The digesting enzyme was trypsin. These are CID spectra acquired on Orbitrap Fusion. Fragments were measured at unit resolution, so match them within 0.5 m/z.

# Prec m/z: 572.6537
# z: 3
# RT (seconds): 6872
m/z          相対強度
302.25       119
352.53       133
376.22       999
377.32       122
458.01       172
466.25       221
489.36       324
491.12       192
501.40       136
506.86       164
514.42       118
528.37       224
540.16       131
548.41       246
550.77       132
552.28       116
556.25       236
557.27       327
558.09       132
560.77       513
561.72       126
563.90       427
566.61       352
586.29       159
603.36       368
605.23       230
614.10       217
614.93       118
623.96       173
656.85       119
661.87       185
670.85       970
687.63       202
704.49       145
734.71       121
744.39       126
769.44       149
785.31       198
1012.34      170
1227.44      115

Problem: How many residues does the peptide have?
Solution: It contains 12 residues.

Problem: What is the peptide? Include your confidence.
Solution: EVIQEWNLTNIK(tmt) (firm)

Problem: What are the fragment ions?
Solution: 376.22 = y1 | 670.85 = b11^2 | 603.36 = y3 | 566.61 = parent-H2O^3 | 557.27 = b9^2 | 489.36 = y2 | 548.41 = b9-H2O^2 | 605.23 = b10-H2O^2 | 466.25 = y6^2 | 785.31 = b6 | 661.87 = b11-H2O^2 | 623.96 = y8^2 | 1012.34 = b8 | 506.86 = b8^2 | 586.29 = y3-NH3 | 704.49 = y4 | 744.39 = y10^2 | 377.32 = y1 M+1 | 302.25 = y3^2 | 1227.44 = b10

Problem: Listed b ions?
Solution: b6, b8, b9, b10 and b11.

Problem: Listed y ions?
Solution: y1, y2, y3, y4, y6, y8 and y10.